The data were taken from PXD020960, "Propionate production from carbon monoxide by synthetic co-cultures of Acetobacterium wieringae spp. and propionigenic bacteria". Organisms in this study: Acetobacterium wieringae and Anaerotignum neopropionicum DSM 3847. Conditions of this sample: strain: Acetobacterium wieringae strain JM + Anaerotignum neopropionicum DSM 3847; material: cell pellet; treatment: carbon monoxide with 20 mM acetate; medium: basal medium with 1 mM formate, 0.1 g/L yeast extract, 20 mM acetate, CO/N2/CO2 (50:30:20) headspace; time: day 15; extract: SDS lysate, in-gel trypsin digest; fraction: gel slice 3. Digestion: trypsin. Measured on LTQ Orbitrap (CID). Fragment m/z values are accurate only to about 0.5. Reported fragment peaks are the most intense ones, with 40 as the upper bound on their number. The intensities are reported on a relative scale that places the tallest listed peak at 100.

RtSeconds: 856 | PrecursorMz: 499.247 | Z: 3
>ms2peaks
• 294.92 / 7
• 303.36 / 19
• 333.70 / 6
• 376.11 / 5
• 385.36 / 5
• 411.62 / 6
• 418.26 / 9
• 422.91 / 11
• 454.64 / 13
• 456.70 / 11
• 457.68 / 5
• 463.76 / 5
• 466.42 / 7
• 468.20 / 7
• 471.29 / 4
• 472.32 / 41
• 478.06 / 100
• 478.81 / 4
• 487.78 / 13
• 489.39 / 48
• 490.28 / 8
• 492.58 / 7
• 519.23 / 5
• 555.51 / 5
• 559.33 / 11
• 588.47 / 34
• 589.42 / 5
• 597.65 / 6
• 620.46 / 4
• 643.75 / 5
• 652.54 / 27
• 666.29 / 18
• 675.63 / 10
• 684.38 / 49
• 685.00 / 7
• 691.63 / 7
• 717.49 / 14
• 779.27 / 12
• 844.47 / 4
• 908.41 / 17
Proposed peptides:
#1 KGAM(ox)DM(ox)LEVADRK | 0.99
Matched intensity: 56% | Backbone bonds with an ion: 8 of 12 | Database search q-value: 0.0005 | From protein: R-phenyllactate dehydratase subunit alpha (fldB, A0A136WE19) | Position in protein: 67-79 | Organism: Anaerotignum neopropionicum | Residues the ladder does not order: G2-A3, M4-D5, V9-A10, R12-K13
Fragment assignments:
y5 2+	294.92
y2	303.36
b6 2+	333.70
y3	418.26
b8 2+	454.64
y12 3+	456.70
y4-H2O	471.29
y4-NH3	472.32
y4 or y8 2+	489.39
b5	519.23
y5	588.47
y5 13C	589.42
y10 2+	620.46
b6	666.29
b12 2+ or y12-H2O 2+	675.63
y12 2+	684.38
y6	717.49
b7	779.27
b8	908.41